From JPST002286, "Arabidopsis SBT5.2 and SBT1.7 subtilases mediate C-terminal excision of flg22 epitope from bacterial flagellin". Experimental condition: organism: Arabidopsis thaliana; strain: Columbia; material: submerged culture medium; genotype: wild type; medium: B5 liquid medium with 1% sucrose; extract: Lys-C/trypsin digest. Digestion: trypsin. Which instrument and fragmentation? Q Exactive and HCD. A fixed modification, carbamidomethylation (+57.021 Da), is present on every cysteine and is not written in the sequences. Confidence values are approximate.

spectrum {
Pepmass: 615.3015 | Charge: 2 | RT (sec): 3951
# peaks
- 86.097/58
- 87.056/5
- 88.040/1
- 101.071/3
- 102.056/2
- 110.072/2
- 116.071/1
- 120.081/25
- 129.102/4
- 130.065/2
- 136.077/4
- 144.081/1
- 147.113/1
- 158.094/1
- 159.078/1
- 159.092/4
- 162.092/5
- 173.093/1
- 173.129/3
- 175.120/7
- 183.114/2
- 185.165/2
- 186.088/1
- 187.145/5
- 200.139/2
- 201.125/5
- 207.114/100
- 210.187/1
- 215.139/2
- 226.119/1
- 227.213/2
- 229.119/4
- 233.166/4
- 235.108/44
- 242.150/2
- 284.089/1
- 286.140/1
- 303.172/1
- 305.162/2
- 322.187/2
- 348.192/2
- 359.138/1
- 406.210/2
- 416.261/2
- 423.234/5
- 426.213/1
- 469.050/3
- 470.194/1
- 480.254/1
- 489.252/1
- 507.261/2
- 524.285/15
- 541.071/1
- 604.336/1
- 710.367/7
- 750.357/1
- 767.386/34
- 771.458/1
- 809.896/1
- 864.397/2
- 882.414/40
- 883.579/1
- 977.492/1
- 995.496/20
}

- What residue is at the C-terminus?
  Arginine, symbol R.

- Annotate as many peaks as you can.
  175.120 [y1 +R], 322.187 [y2 +F], 423.234 [y3 +T], 524.285 [y4 +T], 710.367 [y5 +W], 767.386 [y6 +G], 882.414 [y7 +D], 995.496 [y8 +I], 235.108 [b2 +SF], 348.192 [b3 +I], 158.094 [y1-NH3], 305.162 [y2-NH3], 406.210 [y3-NH3], 507.261 [y4-NH3], 750.357 [y6-NH3], 864.397 [y7-H2O], 977.492 [y8-H2O], 489.252 [y8-H2O^2+], 207.114 [a2], 201.125 [ID-CO internal], 229.119 [ID internal], 286.140 [IDG internal], 359.138 [DGW internal], 86.097 [immonium L/I], 88.040 [immonium D], 120.081 [immonium F], 159.092 [immonium W]

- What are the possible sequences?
  1. SFIDGWTTFR	firm, 99%

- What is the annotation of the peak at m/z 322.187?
  That's y2 at m/z 322.187, in other words the last 2 residues (FR), charge 1+.

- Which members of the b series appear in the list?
  b2 and b3.

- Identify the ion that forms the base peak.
  m/z 207.114 = a2; the first 2 residues (SF), charge 1+, minus CO.

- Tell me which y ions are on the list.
  y1, y2, y3, y4, y5, y6, y7 and y8.